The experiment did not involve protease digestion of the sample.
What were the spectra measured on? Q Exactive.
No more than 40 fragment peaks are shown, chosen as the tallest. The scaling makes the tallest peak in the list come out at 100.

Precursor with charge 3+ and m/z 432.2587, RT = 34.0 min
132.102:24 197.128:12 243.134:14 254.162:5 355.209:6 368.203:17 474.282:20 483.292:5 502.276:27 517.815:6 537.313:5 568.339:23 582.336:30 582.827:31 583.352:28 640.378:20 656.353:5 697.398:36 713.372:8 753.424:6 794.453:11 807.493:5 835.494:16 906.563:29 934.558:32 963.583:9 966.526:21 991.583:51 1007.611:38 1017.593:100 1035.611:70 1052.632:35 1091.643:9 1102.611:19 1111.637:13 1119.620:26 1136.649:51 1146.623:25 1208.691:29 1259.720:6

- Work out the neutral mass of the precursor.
  Neutral mass = 3 × (m/z − 1.00728) = 1293.754 Da.

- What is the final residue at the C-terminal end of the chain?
  The residue is leucine or isoleucine (L/I).

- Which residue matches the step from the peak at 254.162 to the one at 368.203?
  Observed 114.041, residue mass 114.043, matched to asparagine (N).

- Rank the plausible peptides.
  RPNLPRTVTQL (high)

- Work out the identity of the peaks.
  b9-H2O = 1017.593 | b9 = 1035.611 | a9 = 1007.611 | b8 = 934.558 | b10^2 = 582.336 | a8 = 906.563 | y1 = 132.102 | b3 = 368.203 | b7 = 835.494 | y2-NH3 = 243.134 | internal-PRT = 355.209 | a7 = 807.493 | b2 = 254.162

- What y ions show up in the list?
  y1.

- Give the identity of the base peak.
  What appears at m/z 1017.593 is b9-H2O, namely the first 9 residues (RPNLPRTVT), charge 1+ after loss of water.

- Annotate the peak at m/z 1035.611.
  At m/z 1035.611: b9, corresponding to the first 9 residues (RPNLPRTVT), charge 1+.

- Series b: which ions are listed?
  b2, b3, b7, b8, b9 and b10.